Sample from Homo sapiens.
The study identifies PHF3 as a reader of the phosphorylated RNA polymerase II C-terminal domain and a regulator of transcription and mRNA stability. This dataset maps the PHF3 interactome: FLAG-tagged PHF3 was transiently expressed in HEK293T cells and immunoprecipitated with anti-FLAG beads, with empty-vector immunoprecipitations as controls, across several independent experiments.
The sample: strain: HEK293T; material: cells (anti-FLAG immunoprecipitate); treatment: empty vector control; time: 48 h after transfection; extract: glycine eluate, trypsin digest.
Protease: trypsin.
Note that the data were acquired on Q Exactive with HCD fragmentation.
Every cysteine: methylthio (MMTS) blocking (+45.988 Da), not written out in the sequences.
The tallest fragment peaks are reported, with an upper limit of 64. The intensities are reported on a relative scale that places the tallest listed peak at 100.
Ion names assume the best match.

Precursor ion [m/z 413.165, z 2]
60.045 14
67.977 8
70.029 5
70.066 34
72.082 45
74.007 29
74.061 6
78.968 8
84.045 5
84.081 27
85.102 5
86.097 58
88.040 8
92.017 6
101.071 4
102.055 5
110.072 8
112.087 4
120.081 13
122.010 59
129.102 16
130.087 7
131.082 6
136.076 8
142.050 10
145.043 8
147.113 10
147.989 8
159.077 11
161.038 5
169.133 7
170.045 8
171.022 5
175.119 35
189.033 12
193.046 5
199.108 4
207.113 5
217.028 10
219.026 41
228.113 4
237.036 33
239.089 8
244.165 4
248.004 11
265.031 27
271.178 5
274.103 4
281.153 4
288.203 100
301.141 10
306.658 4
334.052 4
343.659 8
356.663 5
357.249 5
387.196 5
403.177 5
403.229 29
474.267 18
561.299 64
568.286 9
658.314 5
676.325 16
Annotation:
175.119 y1
288.203 y2
403.229 y3
474.267 y4
561.299 y5
281.153 y5^2
676.325 y6
265.031 b2
271.178 y2-NH3
658.314 y6-H2O
334.052 b3-H2O
122.010 a1
237.036 a2
131.082 SA-CO internal
159.077 SA internal
274.103 DSA internal
60.045 imm S
86.097 imm L/I
88.040 imm D
112.087 imm R-NH3
Best hit: CDSADLR
ID confidence: 0.99
Formula: C30H52N10O13S2; Calculated mass: 824.3157 Da; Intensity explained: 53%; Cleavages seen: 6 of 6; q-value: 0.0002; Organism: Homo sapiens; Precursor neutral mass: 824.315 Da; Stretches of unproven order: none